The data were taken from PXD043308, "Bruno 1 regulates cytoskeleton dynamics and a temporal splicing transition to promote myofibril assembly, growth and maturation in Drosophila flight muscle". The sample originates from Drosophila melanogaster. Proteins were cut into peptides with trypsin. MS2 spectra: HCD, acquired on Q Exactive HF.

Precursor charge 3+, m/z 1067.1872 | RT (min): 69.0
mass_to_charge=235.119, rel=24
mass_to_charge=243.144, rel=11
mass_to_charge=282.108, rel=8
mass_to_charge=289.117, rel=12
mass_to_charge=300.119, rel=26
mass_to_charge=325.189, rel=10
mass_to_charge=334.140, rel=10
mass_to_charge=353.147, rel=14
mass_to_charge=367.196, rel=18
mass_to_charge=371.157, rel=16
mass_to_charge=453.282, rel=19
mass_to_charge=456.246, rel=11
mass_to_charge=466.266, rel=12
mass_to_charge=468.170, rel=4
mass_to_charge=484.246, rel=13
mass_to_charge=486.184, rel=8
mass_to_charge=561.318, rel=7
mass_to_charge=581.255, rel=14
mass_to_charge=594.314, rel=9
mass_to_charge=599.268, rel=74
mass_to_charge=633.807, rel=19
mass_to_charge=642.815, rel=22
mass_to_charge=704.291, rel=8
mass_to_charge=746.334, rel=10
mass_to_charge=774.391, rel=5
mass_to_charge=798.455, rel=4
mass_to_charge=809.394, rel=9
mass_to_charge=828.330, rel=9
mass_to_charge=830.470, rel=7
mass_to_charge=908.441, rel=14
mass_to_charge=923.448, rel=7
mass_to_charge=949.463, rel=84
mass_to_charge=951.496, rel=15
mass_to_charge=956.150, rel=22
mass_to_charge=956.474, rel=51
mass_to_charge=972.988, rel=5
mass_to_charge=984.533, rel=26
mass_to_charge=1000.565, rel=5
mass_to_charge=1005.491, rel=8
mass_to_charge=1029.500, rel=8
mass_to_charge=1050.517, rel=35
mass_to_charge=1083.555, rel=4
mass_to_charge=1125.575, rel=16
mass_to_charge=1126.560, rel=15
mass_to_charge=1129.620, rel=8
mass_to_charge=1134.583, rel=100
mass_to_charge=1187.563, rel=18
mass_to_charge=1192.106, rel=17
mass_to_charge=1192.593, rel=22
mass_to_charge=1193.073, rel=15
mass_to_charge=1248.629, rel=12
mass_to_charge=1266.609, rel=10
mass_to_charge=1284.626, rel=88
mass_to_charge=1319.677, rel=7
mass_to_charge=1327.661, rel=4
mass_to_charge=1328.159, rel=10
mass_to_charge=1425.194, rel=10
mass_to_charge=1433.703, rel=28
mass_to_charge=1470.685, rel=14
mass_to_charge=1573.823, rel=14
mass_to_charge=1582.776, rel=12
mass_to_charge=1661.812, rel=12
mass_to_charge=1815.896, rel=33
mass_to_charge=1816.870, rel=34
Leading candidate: DAFPDSALDPLNKPTFWPHTPEEQVGYK (prob. 0.99)
Mods: none
Formula: C148H211N35O45
Calculated monoisotopic mass: 3198.5298 Da
Mass error: +3.1 ppm
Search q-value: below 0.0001
Protein match: ATP synthase subunit d, mitochondrial (ATPsynD, Q24251)
Taxon: Drosophila melanogaster
Measured neutral mass: 3198.540 Da
Order not fixed by the main ion series: D1-F3, P4-D5, S6-A7, P10-L11, N12-K13, P14-T15, P21-E23, G26-K28
Peaks accounted for:
mz,ion
235.119,internal PH
243.144,internal NK
282.108,internal PDS-H2O
300.119,internal PDS
325.189,internal PLN
334.140,b3
367.196,y3
371.157,internal PDSA
453.282,internal PLNK
466.266,y4
594.314,y5
599.268,internal PDSALD
633.807,y11-H2O++
642.815,y11++
704.291,b7
809.394,y13++
908.441,y15++
949.463,y8
1029.500,y17++
1050.517,y9
1125.575,y19-H2O++
1134.583,y19++
1187.563,y10
1192.106,y20++
1248.629,y21++
1266.609,y11-H2O
1284.626,y11
1327.661,y23++
1328.159,y23++ iso1
1425.194,y25-NH3++
1433.703,y25++
1470.685,y12
1582.776,b15
1815.896,y15